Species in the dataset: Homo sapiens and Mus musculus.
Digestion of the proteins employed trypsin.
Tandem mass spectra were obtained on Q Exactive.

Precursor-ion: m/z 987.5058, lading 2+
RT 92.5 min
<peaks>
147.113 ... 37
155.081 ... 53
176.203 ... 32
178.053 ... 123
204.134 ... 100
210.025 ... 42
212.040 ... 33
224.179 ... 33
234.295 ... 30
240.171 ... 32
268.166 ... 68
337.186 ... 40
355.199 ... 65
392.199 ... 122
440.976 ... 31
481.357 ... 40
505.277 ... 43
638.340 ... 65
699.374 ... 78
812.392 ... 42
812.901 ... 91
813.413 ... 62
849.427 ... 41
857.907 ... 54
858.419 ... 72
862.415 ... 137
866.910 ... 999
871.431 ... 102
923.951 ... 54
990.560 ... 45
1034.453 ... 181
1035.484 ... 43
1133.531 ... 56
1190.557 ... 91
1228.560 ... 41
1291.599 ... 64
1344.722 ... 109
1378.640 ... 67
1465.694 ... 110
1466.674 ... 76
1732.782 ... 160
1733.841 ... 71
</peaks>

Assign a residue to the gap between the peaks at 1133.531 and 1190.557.
With a residue mass of 57.021, glycine (G) matches the gap of 57.026.

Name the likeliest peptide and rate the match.
KIPGISSTGVGDGGNELGMGK (99%)

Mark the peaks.
y1 at 147.113 | y2 at 204.134 | y4 at 392.199 | y5 at 505.277 | y9 at 862.415 | y11 at 1034.453 | y12 at 1133.531 | y13 at 1190.557 | y14 at 1291.599 | y15 at 1378.640 | y19 at 1732.782 | y19++ at 866.910 | y19-H2O++ at 857.907 | b2-H2O at 224.179 | int PG at 155.081 | int IPG at 268.166 | int PGIS at 355.199

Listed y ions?
y1, y2, y4, y5, y9, y11, y12, y13, y14, y15 and y19.